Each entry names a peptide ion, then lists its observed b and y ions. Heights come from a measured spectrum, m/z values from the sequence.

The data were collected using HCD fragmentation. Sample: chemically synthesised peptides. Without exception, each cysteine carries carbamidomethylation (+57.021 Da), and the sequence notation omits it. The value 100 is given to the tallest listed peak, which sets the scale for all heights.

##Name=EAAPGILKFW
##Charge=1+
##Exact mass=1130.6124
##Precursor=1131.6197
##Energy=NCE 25
860.503 [100] "y7"
927.530 [92] "b9"
652.366 [38] "b7"
539.282 [27] "b6"
480.261 [26] "y3"
593.345 [24] "y4"
931.540 [19] "y8"
780.461 [16] "b8"
352.166 [7] "y2"
1002.577 [4] "y9"

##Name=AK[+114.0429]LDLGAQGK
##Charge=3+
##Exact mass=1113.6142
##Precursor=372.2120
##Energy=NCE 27
460.251 [100] "y5"
542.293 [36] "b4"
314.182 [31] "b2"
204.134 [22] "y2"
403.230 [22] "y4"
573.336 [21] "y6"
332.193 [16] "y3"
688.362 [15] "y7"
427.266 [7] "b3"
801.446 [5] "y8"
147.113 [4] "y1"
271.650 [4] "b4 2+"
287.171 [4] "y6 2+"
712.399 [4] "b6"
202.119 [3] "y4 2+"
230.629 [3] "y5 2+"
655.377 [3] "b5"
522.296 [2] "y9 2+"
783.436 [2] "b7"

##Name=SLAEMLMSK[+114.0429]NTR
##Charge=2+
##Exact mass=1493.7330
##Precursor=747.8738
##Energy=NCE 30
850.420 [100] "y6"
963.504 [82] "y7"
719.379 [69] "y5"
1094.545 [58] "y8"
201.123 [38] "b2"
401.203 [28] "b4"
272.160 [27] "b3"
1294.624 [25] "y10"
1223.587 [24] "y9"
632.347 [16] "y4"
532.244 [15] "b5"
390.210 [12] "y3"
647.816 [11] "y10 2+"
547.776 [8] "y8 2+"
645.328 [8] "b6"
175.119 [6] "y1"
276.167 [4] "y2"
482.256 [3] "y7 2+"
612.297 [2] "y9 2+"
776.368 [2] "b7"
1105.538 [2] "b9"

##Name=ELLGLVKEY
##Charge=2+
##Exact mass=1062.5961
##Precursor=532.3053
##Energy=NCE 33
708.393 [100] "y6"
439.219 [96] "y3"
243.134 [76] "b2"
538.287 [57] "y4"
821.477 [51] "y7"
182.081 [27] "y1"
651.371 [20] "y5"
411.242 [9] "y7 2+"
413.239 [9] "b4"
882.529 [6] "b8"
311.124 [4] "y2"
356.218 [4] "b3"
526.324 [3] "b5"
625.392 [3] "b6"
326.189 [2] "y5 2+"
934.561 [1] "y8"

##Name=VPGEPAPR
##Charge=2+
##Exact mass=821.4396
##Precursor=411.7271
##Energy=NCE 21
362.193 [100] "y7 2+"
440.262 [19] "y4"
626.326 [13] "y6"
383.193 [10] "b4"
723.378 [6] "y7"
197.128 [5] "b2"
569.304 [1] "y5"